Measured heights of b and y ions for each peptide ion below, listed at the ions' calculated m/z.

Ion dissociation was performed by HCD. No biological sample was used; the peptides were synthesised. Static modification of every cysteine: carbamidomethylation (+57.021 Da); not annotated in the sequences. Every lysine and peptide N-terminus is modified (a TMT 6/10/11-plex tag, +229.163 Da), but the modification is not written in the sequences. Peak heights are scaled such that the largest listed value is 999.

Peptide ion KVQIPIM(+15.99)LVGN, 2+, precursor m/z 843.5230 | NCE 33
133.06 [20] [y1]
190.08 [40] [y2]
289.15 [30] [y3]
402.23 [20] [y4]
512.85 [60] [b5++]
549.27 [20] [y5]
569.39 [320] [b6++]
587.43 [50] [b1]
642.91 [999] [b7++]
686.50 [40] [b2]
699.45 [779] [b8++]
748.99 [300] [b9++]
759.41 [50] [y7]
777.50 [100] [b10++]
814.56 [160] [b3]
927.64 [340] [b4]
1137.78 [80] [b6]
1284.81 [30] [b7]
1397.90 [10] [b8]

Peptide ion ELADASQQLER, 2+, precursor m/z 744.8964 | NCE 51
175.12 [739] [y1]
304.16 [140] [y2]
359.21 [989] [b1]
417.25 [60] [y3]
472.30 [440] [b2]
543.33 [260] [b3]
545.30 [20] [y4]
658.36 [999] [b4]
673.36 [10] [y5]
729.40 [180] [b5]
760.39 [10] [y6]
816.43 [50] [b6]
831.43 [70] [y7]
944.49 [10] [b7]

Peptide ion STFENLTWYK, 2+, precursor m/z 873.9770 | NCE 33
317.20 [450] [b1]
376.28 [999] [y1]
418.25 [310] [b2]
539.34 [959] [y2]
565.32 [280] [b3]
694.36 [589] [b4]
725.42 [579] [y3]
808.40 [699] [b5]
826.47 [889] [y4]
921.49 [769] [b6]
939.55 [280] [y5]
1022.54 [789] [b7]
1053.59 [440] [y6]
1182.64 [270] [y7]
1208.61 [250] [b8]
1329.70 [200] [y8]
1430.75 [160] [y9]

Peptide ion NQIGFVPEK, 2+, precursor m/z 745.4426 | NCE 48
344.21 [999] [b1]
376.28 [539] [y1]
472.27 [989] [b2]
505.32 [110] [y2]
585.36 [240] [b3]
602.37 [659] [y3]
642.38 [539] [b4]
701.44 [60] [y4]
789.45 [230] [b5]
888.51 [30] [b6]
905.53 [20] [y6]

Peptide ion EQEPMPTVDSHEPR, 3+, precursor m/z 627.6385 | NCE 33
175.12 [70] [y1]
269.64 [20] [y4++]
272.17 [290] [y2]
313.16 [20] [y5++]
359.21 [30] [b1]
370.67 [20] [y6++]
401.21 [20] [y3]
420.20 [30] [y7++]
470.73 [20] [y8++]
487.27 [170] [b2]
519.25 [260] [y9++]
538.27 [20] [y4]
616.31 [999] [b3]
625.31 [230] [y5]
713.37 [110] [b4]
740.33 [210] [y6]
839.40 [130] [y7]
844.41 [500] [b5]
940.45 [170] [y8]
941.46 [20] [b6]
1037.50 [490] [y9]
1042.51 [20] [b7]
1168.54 [20] [y10]